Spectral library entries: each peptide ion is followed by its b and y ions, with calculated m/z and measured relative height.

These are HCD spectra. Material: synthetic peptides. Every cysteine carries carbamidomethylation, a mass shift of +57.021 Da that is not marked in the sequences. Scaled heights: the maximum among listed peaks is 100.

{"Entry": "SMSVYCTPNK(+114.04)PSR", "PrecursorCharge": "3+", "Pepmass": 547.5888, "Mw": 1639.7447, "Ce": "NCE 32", "x": [175.119,180.106,219.080,262.151,301.174,306.112,359.204,406.722,457.246,537.261,601.342,618.793,711.843,715.385,812.437,913.485,1073.516,1236.579], "ab": [7,1,20,2,1,8,33,22,8,5,8,9,3,9,100,40,24,13], "assignment": ["y1","y3^2","b2","y2","y4^2","b3","y3","y6^2","y7^2","y8^2","y4","y9^2","y11^2","y5","y6","y7","y8","y9"]}

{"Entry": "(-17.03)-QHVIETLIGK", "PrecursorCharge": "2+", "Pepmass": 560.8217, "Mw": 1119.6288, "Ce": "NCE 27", "x": [147.113,204.134,249.098,317.218,348.167,430.302,461.251,505.306,531.350,590.293,660.393,691.341,773.477,804.425,872.545,917.509,974.531], "ab": [6,45,100,17,82,6,28,2,24,18,56,9,76,9,42,7,2], "assignment": ["y1","y2","b2","y3","b3","y4","b4","y9^2","y5","b5","y6","b6","y7","b7","y8","b8","b9"]}

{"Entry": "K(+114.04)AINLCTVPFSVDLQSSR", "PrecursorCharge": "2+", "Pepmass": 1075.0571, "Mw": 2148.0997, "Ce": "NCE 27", "x": [175.119,314.182,427.266,477.242,541.309,590.326,654.393,705.353,814.424,891.453,915.472,1014.540,1135.574,1234.643,1335.690,1495.721,1608.805,1722.848,1835.932], "ab": [4,5,24,4,8,7,18,7,6,6,5,35,100,14,13,20,5,12,4], "assignment": ["y1","b2","b3","y4","b4","y5","b5","y6","b6","y8","b7","b8","y10","y11","y12","y13","y14","y15","y16"]}

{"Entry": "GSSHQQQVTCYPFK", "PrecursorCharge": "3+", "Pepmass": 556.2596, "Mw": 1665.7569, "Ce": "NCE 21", "x": [145.061,147.113,294.181,313.138,357.668,369.152,377.167,391.234,408.191,426.702,457.726,477.225,497.210,521.755,554.297,557.241,625.269,714.328,718.343,753.327,761.859,815.376,852.396,914.444,1042.503], "ab": [4,4,2,11,3,9,62,15,26,43,8,17,4,3,12,2,13,27,1,30,10,100,9,27,3], "assignment": ["b2","y1","y2","b6^2","y5^2","b4","b7^2","y3","y6^2","b8^2","y7^2","b9^2","b5","y8^2","y4","b10^2","b6","y5","y11^2","b7","y12^2","y6","b8","y7","y8"]}

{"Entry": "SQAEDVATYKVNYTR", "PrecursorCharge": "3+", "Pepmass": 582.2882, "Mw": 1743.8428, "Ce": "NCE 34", "x": [175.119,216.098,276.167,287.135,390.722,416.178,439.230,472.253,522.777,553.273,558.296,607.830,652.341,665.344,729.865,765.383,780.436,943.500,1044.547,1115.584,1214.653,1329.680], "ab": [14,100,4,18,13,3,11,11,25,48,46,25,74,27,26,72,65,58,79,71,9,10], "assignment": ["y1","b2","y2","b3","y6^2","b4","y3","y7^2","y8^2","y4","y9^2","y10^2","y5","y11^2","y12^2","y13^2","y6","y7","y8","y9","y10","y11"]}

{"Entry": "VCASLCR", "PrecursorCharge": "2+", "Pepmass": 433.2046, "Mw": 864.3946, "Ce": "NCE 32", "x": [175.119,260.106,335.150,383.670,448.234,535.266,606.303,766.333], "ab": [12,14,7,9,9,44,100,47], "assignment": ["y1","b2","y2","y6^2","y3","y4","y5","y6"]}

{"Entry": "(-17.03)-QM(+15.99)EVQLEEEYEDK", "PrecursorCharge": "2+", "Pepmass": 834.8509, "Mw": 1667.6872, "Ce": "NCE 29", "x": [147.113,259.075,262.140,388.117,391.182,487.186,554.246,615.244,683.288,728.328,812.331,941.373,1054.458,1182.516], "ab": [11,49,18,100,11,47,21,18,15,13,23,49,53,43], "assignment": ["y1","b2","y2","b3","y3","b4","y4","b5","y5","b6","y6","y7","y8","y9"]}

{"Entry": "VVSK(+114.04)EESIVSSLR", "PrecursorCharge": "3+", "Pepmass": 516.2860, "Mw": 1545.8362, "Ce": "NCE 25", "x": [175.119,199.144,281.171,286.176,288.203,375.235,437.219,462.267,493.761,510.272,543.295,561.336,631.341,657.357,674.420,674.857,724.391,761.452,786.399,873.431,890.494,986.515,1019.537], "ab": [5,34,10,2,5,17,4,94,9,8,2,91,11,5,12,100,19,11,5,18,8,21,13], "assignment": ["y1","b2","y5^2","b3","y2","y3","b7^2","y4","b8^2","y9^2","b9^2","y5","y10^2","b5","y6","y11^2","y12^2","y7","b6","b7","y8","b8","y9"]}

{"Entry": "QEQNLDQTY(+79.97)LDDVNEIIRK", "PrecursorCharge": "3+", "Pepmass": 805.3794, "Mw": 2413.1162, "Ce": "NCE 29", "x": [147.113,258.108,303.214,416.298,436.272,493.785,529.382,607.841,658.425,729.355,772.468,779.879,871.536,901.422,957.964,986.563,1014.986,1101.590,1214.674], "ab": [9,12,6,5,5,15,6,5,5,18,29,23,6,100,29,6,39,19,11], "assignment": ["y1","b2","y2","y3","y7^2","y8^2","y4","y10^2","y5","y11^2","y6","y12^2","y7","y14^2","y15^2","y8","y16^2","y9","y10"]}

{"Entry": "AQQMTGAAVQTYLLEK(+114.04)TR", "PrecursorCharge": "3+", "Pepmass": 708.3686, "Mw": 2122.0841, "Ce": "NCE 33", "x": [175.119,200.103,276.167,328.162,380.719,437.261,459.202,518.305,560.250,617.271,633.346,647.347,688.308,759.345,760.431,782.428,832.952,858.414,873.515,962.501,1036.579,1087.520,1137.626,1265.685,1364.753,1435.790,1506.828,1563.849,1664.897], "ab": [14,68,14,35,3,3,7,35,9,4,2,83,10,15,100,4,4,7,77,2,48,2,60,56,20,11,2,5,3], "assignment": ["y1","b2","y2","b3","y5^2","y6^2","b4","y3","b5","b6","y9^2","y4","b7","b8","y5","y13^2","y14^2","b9","y6","y16^2","y7","b11","y8","y9","y10","y11","y12","y13","y14"]}

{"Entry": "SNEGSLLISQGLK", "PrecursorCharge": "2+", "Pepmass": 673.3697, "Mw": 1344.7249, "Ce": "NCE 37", "x": [147.113,202.082,260.197,317.218,331.125,388.146,445.277,475.178,532.309,645.393,758.477,871.561,958.593,1015.615,1144.657], "ab": [17,66,8,33,13,3,17,2,100,71,65,27,16,40,12], "assignment": ["y1","b2","y2","y3","b3","b4","y4","b5","y5","y6","y7","y8","y9","y10","y11"]}

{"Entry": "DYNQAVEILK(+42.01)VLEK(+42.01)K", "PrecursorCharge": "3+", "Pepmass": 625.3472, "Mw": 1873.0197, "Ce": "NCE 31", "x": [147.113,279.098,317.218,393.140,414.763,446.261,471.305,521.199,559.345,592.236,658.413,691.305,820.347,828.519,933.431,941.603,1046.515,1054.687,1183.730,1282.798], "ab": [16,18,59,6,8,53,15,8,97,27,100,18,23,88,21,46,19,8,21,7], "assignment": ["y1","b2","y2","b3","y6^2","y3","y7^2","b4","y4","b5","y5","b6","b7","y6","b8","y7","b9","y8","y9","y10"]}

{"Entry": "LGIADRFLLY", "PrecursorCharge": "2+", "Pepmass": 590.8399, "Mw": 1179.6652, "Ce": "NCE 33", "x": [171.113,182.081,284.197,295.165,355.234,387.219,443.761,626.362,711.419,773.430,826.446,886.515,897.483,999.599,1010.567,1067.588], "ab": [16,62,11,36,2,8,5,10,9,41,24,100,80,39,15,45], "assignment": ["b2","y1","b3","y2","b4","b7^2","b8^2","b6","y5","b7","y6","b8","y7","b9","y8","y9"]}